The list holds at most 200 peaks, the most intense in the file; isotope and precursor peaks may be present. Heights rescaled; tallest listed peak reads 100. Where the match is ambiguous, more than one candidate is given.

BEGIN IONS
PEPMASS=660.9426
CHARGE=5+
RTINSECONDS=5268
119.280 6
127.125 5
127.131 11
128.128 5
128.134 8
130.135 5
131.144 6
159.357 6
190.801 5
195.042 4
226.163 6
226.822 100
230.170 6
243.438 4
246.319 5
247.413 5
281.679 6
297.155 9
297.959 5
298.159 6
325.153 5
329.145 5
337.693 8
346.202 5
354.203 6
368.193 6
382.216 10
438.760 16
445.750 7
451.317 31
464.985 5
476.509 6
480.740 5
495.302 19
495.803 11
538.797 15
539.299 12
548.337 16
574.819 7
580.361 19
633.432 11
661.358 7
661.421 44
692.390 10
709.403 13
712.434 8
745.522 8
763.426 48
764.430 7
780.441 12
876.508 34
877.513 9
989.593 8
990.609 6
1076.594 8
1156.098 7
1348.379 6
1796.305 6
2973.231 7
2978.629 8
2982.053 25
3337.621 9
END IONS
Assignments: b5 763.426; b6 876.508; y1 451.317; y2 580.361; y7++ 538.797; y3 709.403; y7++ M+1 539.299; y4 780.441; reporter 127.131; b4 692.390; b6 M+1 877.513; internal PAQ 297.155; y7 1076.594; reporter 128.134; b7 989.593; y5-H2O++ 445.750; b5 M+1 764.430; y1++ 226.163; internal APAQ 368.193; y2-H2O++ 281.679; reporter 131.144; y3-H2O++ 346.202; internal QAE 329.145; reporter 130.135; reporter 127.125; reporter 128.128
Proposed peptides: {"[+304.2071]-TQTGALIMIFDSADGAADAAPAQAEEK[+304.2071]": "strong, 90%"}
Modifications: a TMTpro tag on the N-terminus and a TMTpro tag on K27 | Chemical formula: C130[13C]14H232N32[15N]4O49S | Calculated mass: 3299.6841 Da | Precursor error: -2.3 ppm | Explained intensity: 43% | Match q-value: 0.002 | Neutral mass: 3299.677 Da | Residues the ladder does not order: T1-G4, M8-A20, P21-Q23

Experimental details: Proteolytic enzyme: trypsin. Spectra from Orbitrap Fusion Lumos.